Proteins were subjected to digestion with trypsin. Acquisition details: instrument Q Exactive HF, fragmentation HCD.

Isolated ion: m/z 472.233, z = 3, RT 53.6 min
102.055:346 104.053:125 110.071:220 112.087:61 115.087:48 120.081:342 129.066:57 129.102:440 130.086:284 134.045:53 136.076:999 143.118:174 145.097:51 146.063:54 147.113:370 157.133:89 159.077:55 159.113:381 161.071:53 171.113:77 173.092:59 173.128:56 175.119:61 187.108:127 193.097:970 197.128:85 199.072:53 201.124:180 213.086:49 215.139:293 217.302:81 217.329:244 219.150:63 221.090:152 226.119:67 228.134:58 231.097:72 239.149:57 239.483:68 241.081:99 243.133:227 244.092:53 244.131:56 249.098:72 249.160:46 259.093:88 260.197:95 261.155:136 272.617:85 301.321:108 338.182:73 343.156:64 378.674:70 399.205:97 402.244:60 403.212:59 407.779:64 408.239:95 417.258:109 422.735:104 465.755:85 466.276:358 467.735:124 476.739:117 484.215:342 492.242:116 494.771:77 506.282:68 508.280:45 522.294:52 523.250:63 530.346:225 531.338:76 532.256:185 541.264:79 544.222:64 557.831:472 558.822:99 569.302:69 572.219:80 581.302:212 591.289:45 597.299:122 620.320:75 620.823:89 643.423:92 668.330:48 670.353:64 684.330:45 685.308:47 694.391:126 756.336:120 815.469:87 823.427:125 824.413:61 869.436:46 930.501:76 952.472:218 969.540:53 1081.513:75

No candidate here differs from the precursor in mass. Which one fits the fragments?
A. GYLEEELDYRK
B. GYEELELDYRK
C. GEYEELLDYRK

A. The matched b and y ions number 10 for A, 6 for B and 4 for C.

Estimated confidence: 99%
Peaks accounted for: 102.055 is imm. E; 112.087 is imm. R-NH3; 129.102 is y1-H2O; 130.086 is y1-NH3; 136.076 is imm. Y; 147.113 is y1; 193.097 is a2; 221.090 is b2; 403.212 is y6-H2O++; 466.276 is y3; 467.735 is y7-H2O++; 476.739 is y7++; 532.256 is y8-H2O++; 541.264 is y8++; 581.302 is y4; 694.391 is y5; 823.427 is y6; 952.472 is y7; 1081.513 is y8